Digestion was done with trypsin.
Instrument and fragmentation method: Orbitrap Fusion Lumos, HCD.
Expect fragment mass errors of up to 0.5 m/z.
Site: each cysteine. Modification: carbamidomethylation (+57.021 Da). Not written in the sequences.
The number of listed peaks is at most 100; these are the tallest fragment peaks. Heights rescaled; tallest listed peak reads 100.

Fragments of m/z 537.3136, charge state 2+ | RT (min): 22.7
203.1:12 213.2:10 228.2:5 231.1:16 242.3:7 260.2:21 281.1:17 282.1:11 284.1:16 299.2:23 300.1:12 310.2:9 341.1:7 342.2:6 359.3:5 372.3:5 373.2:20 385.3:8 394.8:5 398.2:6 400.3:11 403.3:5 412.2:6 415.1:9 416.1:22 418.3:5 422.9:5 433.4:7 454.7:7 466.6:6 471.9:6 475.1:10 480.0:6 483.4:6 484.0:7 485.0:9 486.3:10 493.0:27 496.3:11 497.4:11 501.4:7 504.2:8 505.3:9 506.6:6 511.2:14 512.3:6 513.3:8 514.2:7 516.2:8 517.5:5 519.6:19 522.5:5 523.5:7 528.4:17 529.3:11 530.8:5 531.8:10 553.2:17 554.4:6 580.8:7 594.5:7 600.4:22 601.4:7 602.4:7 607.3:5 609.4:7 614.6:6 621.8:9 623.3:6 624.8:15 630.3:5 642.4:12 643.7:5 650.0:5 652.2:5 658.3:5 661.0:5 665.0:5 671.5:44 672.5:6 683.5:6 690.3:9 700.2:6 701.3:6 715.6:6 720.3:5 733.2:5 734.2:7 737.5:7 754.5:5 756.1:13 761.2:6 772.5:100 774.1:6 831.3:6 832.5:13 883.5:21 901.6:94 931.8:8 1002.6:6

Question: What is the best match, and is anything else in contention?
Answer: ATETANIILK
Est. probability: 0.99
Lower-ranked matches: none close

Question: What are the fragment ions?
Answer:
| m/z | ion |
|---|---|
| 260.2 | y(2) |
| 284.1 | b(3)-H2O |
| 373.2 | y(3) |
| 385.3 | b(4)-H2O |
| 403.3 | b(4) |
| 486.3 | y(4) |
| 528.4 | parent-H2O++ |
| 600.4 | y(5) |
| 601.4 | y(5) isotope |
| 671.5 | y(6) |
| 672.5 | y(6) isotope |
| 701.3 | b(7) |
| 772.5 | y(7) |
| 901.6 | y(8) |
| 1002.6 | y(9) |

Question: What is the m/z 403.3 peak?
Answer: Ion b(4) is the peak at m/z 403.3: the first 4 residues (ATET), charge 1+.

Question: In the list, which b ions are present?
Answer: b4 and b7.

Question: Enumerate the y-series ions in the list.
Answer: y2, y3, y4, y5, y6, y7, y8 and y9.

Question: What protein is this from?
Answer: Serine/threonine-protein phosphatase Pgam5, mitochondrial (pgam-5, Q09422), residues 147 to 156.